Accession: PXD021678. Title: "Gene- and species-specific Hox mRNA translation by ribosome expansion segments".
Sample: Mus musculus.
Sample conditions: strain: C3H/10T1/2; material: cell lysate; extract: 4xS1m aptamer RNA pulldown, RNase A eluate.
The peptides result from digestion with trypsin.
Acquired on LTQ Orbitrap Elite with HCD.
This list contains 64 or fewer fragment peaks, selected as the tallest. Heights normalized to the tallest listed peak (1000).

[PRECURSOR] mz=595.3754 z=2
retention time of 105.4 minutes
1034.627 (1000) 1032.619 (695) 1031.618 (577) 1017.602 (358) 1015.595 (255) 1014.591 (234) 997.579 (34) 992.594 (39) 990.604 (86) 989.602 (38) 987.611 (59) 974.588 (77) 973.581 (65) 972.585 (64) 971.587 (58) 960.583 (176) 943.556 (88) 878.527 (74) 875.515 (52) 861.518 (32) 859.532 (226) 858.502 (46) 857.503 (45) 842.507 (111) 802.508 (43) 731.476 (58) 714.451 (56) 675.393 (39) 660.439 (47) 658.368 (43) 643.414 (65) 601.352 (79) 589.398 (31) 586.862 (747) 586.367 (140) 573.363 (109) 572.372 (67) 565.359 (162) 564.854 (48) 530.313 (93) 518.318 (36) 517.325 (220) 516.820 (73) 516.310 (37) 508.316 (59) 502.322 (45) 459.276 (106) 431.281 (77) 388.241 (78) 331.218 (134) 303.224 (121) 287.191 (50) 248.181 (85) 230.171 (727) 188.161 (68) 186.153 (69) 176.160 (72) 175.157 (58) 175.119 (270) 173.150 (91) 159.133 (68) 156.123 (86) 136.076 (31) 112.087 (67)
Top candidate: [+229.1629]-TGAAAGK[+229.1629]R (confidence 99%)
Modifications: a TMT 6/10/11-plex tag on the N-terminus and a TMT 6/10/11-plex tag on K7
Molecular formula: C45[13C]8H94N14[15N]2O14
Mass error: +1.5 ppm
Intensity explained: 39%
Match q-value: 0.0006
Protein: Histone H1.3 (H1-3, P43277)
Taxon: Mus musculus
Order not fixed by the main ion series: none
Fragment assignments:
- 175.119: y1 +R
- 589.398: y3 +GK[+229.1629]
- 660.439: y4 +A
- 731.476: y5 +A
- 802.508: y6 +A
- 859.532: y7 +G
- 331.218: b1 +[+229.1629]-T
- 388.241: b2 +G
- 459.276: b3 +A
- 530.313: b4 +A
- 601.352: b5 +A
- 658.368: b6 +G
- 508.316: b7^2+ +K[+229.1629]
- 572.372: y3-17
- 643.414: y4-17
- 714.451: y5-17
- 842.507: y7-17
- 303.224: a1
- 431.281: a3
- 502.322: a4
- 586.367: precursor-18^2+
- 586.862: precursor-17^2+
- 112.087: immonium R-17
- 230.171: whole tag